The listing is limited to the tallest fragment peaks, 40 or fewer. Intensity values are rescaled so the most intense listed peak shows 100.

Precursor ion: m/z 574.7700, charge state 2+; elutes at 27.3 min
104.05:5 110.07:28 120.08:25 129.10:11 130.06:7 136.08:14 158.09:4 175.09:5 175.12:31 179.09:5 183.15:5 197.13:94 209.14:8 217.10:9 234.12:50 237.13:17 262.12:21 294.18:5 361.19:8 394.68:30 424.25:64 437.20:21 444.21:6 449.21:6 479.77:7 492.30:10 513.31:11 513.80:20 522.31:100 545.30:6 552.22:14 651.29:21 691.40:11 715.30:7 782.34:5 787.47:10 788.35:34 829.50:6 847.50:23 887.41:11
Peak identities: y1 175.12, y3 437.20, y4 552.22, y5 651.29, y6 788.35, y6++ 394.68, y7 887.41, y7++ 444.21, b2 262.12, b3 361.19, y1-NH3 158.09, a2 234.12, internal-VH-CO 209.14, internal-VH 237.13, imm. M 104.05, imm. H 110.07, imm. F 120.08
Rank 1: NFVHVDMMR [firm]
Modifications: none
Calculated mass: 1147.5267 Da
Explained intensity: 43%
Bond coverage: 6 of 8
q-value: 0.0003
Order not shown by the fragments: N1-F2

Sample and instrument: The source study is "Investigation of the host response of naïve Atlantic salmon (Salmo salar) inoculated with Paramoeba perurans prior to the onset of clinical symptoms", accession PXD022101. Species sampled: Salmo salar. The digest was prepared with trypsin. Instrument and fragmentation method: Q Exactive, HCD.